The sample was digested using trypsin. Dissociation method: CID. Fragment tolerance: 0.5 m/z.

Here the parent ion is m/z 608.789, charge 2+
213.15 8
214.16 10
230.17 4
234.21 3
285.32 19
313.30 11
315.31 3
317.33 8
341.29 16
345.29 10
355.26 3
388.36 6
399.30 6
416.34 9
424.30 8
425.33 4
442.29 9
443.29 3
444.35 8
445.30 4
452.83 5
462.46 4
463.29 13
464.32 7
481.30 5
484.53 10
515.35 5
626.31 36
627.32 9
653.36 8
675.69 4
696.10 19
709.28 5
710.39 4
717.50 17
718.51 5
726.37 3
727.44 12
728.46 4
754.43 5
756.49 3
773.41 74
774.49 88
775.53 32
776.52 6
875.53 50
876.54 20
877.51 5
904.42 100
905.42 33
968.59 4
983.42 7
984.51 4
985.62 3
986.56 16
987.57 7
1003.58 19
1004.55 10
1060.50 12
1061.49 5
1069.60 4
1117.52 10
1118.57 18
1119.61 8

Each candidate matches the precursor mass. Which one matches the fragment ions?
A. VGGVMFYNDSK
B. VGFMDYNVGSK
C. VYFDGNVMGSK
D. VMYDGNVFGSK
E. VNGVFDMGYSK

Candidate A: VGGVMFYNDSK. In terms of matched b and y ions, the counts are 14 for A, 4 for B, 4 for C, 4 for D and 6 for E.

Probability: 0.99
Fragment annotation:
b3 214.16
y2 234.21
a4 285.32
b4 313.30
b5 444.35
y7(2+) 452.83
y4 463.29
y5 626.31
y5 isotope 627.32
a7 726.37
b7 754.43
y6 773.41
y7 904.42
y7 isotope 905.42
b9 983.42
b9 isotope 984.51
y8-17 986.56
y8-17 isotope 987.57
y8 1003.58
y8 isotope 1004.55
y9 1060.50
y9 isotope 1061.49
y10 1117.52